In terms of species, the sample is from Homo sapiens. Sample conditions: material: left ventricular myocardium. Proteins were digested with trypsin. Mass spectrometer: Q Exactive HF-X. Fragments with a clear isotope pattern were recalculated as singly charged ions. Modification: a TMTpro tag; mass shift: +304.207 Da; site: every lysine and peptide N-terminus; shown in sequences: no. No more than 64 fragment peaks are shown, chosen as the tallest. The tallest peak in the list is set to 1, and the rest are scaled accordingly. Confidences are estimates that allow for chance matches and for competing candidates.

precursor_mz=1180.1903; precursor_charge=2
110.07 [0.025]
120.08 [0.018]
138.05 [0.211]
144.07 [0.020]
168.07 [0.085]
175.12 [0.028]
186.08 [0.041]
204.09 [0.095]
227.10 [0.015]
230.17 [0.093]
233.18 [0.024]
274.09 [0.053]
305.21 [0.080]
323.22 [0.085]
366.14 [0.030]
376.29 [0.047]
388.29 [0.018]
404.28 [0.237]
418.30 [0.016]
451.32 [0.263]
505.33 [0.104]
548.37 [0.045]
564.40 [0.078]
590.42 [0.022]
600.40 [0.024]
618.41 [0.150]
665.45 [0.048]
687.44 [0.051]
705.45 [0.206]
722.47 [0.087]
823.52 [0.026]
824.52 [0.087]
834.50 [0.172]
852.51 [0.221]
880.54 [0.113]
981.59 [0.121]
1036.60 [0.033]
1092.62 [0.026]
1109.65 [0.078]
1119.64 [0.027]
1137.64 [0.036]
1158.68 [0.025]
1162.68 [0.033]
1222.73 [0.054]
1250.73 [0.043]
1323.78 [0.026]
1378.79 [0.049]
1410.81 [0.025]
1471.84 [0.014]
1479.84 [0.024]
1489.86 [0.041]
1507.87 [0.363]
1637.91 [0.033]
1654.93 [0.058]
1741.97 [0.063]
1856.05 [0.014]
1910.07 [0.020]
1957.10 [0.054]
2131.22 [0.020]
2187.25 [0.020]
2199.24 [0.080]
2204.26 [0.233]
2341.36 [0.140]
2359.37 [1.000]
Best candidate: VTLSFPSTLQTGTGTLK (confidence 99%)
Matched intensity: 73%; Observed mass: 2358.366 Da; Order taken from the database: none
Matched peaks:
m/z 120.08: immonium F
m/z 305.21: whole tag
m/z 376.29: a1
m/z 404.28: b1
m/z 451.32: y1
m/z 505.33: b2
m/z 564.40: y2
m/z 590.42: a3
m/z 600.40: b3-H2O
m/z 618.41: b3
m/z 665.45: y3
m/z 687.44: b4-H2O
m/z 705.45: b4
m/z 722.47: y4
m/z 823.52: y5
m/z 824.52: a5
m/z 834.50: b5-H2O
m/z 852.51: b5
m/z 880.54: y6
m/z 981.59: y7
m/z 1036.60: b7
m/z 1092.62: y8-NH3
m/z 1109.65: y8
m/z 1119.64: b8-H2O
m/z 1137.64: b8
m/z 1222.73: y9
m/z 1250.73: b9
m/z 1323.78: y10
m/z 1378.79: b10
m/z 1410.81: y11
m/z 1479.84: b11
m/z 1489.86: y12-H2O
m/z 1507.87: y12
m/z 1637.91: b13
m/z 1654.93: y13
m/z 1741.97: y14
m/z 2359.37: parent